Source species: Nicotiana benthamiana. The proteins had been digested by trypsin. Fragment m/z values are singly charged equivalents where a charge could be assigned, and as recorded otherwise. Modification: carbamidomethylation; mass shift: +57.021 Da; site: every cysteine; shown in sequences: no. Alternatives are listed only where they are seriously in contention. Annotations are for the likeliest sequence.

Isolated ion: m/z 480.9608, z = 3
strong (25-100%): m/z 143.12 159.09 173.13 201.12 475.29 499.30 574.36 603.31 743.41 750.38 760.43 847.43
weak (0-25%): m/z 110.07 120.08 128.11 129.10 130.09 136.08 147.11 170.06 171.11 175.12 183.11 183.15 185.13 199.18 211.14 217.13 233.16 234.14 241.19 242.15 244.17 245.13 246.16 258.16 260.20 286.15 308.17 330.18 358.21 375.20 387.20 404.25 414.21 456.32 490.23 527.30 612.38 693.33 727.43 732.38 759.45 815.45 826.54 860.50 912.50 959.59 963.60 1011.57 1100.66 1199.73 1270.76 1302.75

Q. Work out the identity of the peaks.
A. y1 +K (147.11); y2 +I (260.20); y4 +PV (456.32); y8 (826.54); y9 +H (963.60); y10 +H (1100.66); y11 +V (1199.73); y12 +A (1270.76); b2 +GI (171.11); b3 +A (242.15); b6++ +VHH (308.17); y1-H2O (129.10); y1-NH3 (130.09); a2 (143.12); precursor-NH3+++ (475.29); immonium H (110.07)

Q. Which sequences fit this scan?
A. GIAVHHSGLLPVIK (99%)

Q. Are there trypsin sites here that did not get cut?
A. The peptide contains none.